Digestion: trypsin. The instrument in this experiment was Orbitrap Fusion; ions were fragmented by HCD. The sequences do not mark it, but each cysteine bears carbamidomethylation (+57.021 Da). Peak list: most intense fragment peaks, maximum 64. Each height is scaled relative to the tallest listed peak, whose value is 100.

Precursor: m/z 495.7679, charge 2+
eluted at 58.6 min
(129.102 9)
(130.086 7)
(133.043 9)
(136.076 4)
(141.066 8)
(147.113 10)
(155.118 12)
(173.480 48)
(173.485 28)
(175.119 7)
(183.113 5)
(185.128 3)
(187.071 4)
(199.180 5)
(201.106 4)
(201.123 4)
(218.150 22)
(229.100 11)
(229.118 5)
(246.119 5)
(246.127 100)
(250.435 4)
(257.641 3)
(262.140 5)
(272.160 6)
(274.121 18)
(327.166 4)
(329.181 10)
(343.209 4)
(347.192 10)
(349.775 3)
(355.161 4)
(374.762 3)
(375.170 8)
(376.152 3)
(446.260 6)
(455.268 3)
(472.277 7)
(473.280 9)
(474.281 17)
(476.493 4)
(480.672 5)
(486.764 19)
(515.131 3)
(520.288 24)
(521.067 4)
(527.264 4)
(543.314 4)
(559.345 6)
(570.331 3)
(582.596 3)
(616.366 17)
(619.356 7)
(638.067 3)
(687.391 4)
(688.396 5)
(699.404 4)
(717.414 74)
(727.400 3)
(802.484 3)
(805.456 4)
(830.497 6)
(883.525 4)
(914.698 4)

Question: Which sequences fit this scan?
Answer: CLTGLVEAK
Chance of being right: 0.99

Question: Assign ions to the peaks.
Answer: y1 +K = 147.113, y2 +A = 218.150, y3 +E = 347.192, y4 +V = 446.260, y5 +L = 559.345, y6 +G = 616.366, y7 +T = 717.414, y8 +L = 830.497, b2 +CL = 274.121, b3 +T = 375.170, y1-H2O = 129.102, y1-NH3 = 130.086, y2-NH3 = 201.123, y3-H2O = 329.181, y7-H2O = 699.404, b5-H2O = 527.264, a1 = 133.043, a2 = 246.127, precursor-H2O^2+ = 486.764, internal-VE = 229.118, internal-LTG = 272.160

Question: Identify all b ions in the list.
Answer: b2 and b3.

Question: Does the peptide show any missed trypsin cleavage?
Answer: It has none.

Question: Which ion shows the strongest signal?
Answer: The peak at m/z 246.127 is assigned to a2, which represents the first 2 residues (CL), charge 1+, minus CO.

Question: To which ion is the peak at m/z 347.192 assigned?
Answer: At m/z 347.192 the ion is y3, which denotes the last 3 residues (EAK), charge 1+.